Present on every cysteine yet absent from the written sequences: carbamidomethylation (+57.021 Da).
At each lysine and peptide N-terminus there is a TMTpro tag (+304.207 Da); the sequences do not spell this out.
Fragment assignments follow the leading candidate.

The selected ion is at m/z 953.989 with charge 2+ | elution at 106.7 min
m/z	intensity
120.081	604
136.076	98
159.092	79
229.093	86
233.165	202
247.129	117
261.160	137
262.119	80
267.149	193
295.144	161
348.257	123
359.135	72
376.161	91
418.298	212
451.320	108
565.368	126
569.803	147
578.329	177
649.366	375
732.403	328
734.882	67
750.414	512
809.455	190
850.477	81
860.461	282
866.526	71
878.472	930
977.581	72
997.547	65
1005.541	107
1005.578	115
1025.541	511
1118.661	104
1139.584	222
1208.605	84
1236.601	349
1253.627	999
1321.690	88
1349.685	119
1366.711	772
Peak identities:
y2 +LD: 247.129
b1 +L: 418.298
b2 +C: 578.329
b3 +A: 649.366
b4 +T: 750.414
b5 +Q: 878.472
b6 +F: 1025.541
b7 +N: 1139.584
b8 +N: 1253.627
b9 +I: 1366.711
b4-H2O: 732.403
b5-H2O: 860.461
b8-NH3: 1236.601
b9-NH3: 1349.685
a5: 850.477
a6: 997.547
int NN: 229.093
int IF-CO: 233.165
int IF: 261.160
int FN: 262.119
int FF-CO: 267.149
int FF: 295.144
int FNN: 376.161
immonium F: 120.081
Putative IDs: {"LCATQFNNIFFLD": 0.99}
Mods: only the fixed ones | Theoretical neutral mass: 1905.9620 Da | Share of listed intensity explained: 82% | Cleavages seen: 10 of 12 | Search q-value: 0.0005 | Measured neutral mass: 1905.963 Da

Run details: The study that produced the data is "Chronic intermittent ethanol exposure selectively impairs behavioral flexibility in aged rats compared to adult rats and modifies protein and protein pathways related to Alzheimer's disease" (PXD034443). Species sampled: Rattus norvegicus. enzyme=trypsin. The instrument used was Q Exactive HF.